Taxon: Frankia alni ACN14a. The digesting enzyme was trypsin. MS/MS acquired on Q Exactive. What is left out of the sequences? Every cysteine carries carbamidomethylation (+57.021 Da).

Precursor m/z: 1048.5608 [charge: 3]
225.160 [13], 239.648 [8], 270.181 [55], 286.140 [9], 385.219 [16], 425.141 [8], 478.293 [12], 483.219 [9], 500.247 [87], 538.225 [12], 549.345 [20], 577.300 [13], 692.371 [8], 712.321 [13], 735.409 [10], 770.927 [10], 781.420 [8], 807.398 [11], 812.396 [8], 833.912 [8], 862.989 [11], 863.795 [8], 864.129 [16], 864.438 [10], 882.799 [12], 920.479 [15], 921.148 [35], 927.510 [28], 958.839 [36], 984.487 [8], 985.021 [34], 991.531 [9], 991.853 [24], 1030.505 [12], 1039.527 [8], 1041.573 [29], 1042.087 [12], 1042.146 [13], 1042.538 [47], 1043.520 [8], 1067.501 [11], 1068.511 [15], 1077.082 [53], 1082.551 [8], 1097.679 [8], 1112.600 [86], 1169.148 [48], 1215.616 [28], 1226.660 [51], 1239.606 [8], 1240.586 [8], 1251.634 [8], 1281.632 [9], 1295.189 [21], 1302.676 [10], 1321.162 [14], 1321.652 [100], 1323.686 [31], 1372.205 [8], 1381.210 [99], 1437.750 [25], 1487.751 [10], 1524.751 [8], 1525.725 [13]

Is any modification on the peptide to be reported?
No, nothing to report.

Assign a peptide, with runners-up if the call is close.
{"AVVIDGHDIAAIDEALAGAEDATRPTVILAR": "very high, 99%"}

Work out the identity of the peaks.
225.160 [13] n/a, 239.648 [8] n/a, 270.181 [55] b3, 286.140 [9] int IDG, 385.219 [16] n/a, 425.141 [8] int DGHD, 478.293 [12] n/a, 483.219 [9] n/a, 500.247 [87] n/a, 538.225 [12] n/a, 549.345 [20] y10^2, 577.300 [13] n/a, 692.371 [8] b7, 712.321 [13] n/a, 735.409 [10] y14^2, 770.927 [10] y15^2, 781.420 [8] n/a, 807.398 [11] b8, 812.396 [8] n/a, 833.912 [8] n/a, 862.989 [11] y17^2, 863.795 [8] n/a, 864.129 [16] n/a, 864.438 [10] n/a, 882.799 [12] n/a, 920.479 [15] b9, 921.148 [35] n/a, 927.510 [28] y18^2, 958.839 [36] y28^3, 984.487 [8] n/a, 985.021 [34] y19^2, 991.531 [9] b10, 991.853 [24] y29^3, 1030.505 [12] n/a, 1039.527 [8] n/a, 1041.573 [29] y20^2, 1042.087 [12] n/a, 1042.146 [13] n/a, 1042.538 [47] n/a, 1043.520 [8] n/a, 1067.501 [11] n/a, 1068.511 [15] n/a, 1077.082 [53] y21^2, 1082.551 [8] n/a, 1097.679 [8] y10, 1112.600 [86] y22^2, 1169.148 [48] y23^2, 1215.616 [28] n/a, 1226.660 [51] y24^2, 1239.606 [8] n/a, 1240.586 [8] n/a, 1251.634 [8] n/a, 1281.632 [9] n/a, 1295.189 [21] y25^2, 1302.676 [10] n/a, 1321.162 [14] n/a, 1321.652 [100] n/a, 1323.686 [31] y26^2, 1372.205 [8] y27-H2O^2, 1381.210 [99] y27^2, 1437.750 [25] y28^2, 1487.751 [10] n/a, 1524.751 [8] n/a, 1525.725 [13] n/a